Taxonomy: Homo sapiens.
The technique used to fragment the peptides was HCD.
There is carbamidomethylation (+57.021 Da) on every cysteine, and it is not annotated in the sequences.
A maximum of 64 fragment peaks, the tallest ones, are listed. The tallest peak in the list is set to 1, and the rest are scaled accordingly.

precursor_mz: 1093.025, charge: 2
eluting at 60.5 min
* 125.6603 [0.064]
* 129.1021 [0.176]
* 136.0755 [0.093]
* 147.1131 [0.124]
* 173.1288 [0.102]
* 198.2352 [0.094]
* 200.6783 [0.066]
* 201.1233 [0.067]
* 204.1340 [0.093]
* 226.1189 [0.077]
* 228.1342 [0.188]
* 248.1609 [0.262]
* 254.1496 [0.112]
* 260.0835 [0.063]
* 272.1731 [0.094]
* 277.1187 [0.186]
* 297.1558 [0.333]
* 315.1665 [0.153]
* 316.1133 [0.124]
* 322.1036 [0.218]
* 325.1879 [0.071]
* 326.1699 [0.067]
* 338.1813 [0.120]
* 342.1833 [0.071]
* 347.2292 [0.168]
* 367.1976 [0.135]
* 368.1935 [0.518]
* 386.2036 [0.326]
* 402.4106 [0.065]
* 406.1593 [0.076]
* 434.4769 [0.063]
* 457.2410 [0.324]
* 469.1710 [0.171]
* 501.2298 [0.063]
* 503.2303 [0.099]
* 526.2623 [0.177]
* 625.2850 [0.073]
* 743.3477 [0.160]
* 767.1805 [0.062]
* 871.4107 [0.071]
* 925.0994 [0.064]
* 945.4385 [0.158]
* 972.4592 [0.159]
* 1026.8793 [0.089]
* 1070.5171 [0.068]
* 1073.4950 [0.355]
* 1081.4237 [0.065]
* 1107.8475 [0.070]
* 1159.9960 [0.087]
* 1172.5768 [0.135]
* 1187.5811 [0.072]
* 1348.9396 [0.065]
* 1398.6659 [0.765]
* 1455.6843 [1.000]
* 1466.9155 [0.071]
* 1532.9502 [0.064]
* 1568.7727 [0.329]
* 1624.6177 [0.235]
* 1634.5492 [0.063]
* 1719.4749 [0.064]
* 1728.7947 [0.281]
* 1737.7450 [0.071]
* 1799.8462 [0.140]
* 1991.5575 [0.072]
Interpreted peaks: 338.1813 [y2 +YR] | 743.3477 [y6] | 871.4107 [y7 +Q] | 972.4592 [y8 +T] | 1073.4950 [y9 +T] | 1172.5768 [y10 +V] | 1398.6659 [y12 +PE] | 1455.6843 [y13 +G] | 1568.7727 [y14 +L] | 1728.7947 [y15 +C] | 1799.8462 [y16 +A] | 228.1342 [b2 +(carb)-AL] | 315.1665 [b3 +S] | 386.2036 [b4 +A] | 457.2410 [b5 +A] | 297.1558 [b3-H2O] | 368.1935 [b4-H2O] | 173.1288 [int(LS-CO)] | 201.1233 [int(LS)] | 326.1699 [int(PEV)] | 136.0755 [imm(Y)]
Peptide call: (carb)-ALSAACLGPEVTTQYGGQYR
ID confidence: 99%
Bond coverage: 13 of 19 | From protein: Acylamino-acid-releasing enzyme (APEH, P13798) | Position in protein: 25-44 | Taxon: Homo sapiens | Neutral mass: 2184.035 Da | Residues whose order the peaks leave open: A1-L2, P9-E10, Y15-Q18, Y19-R20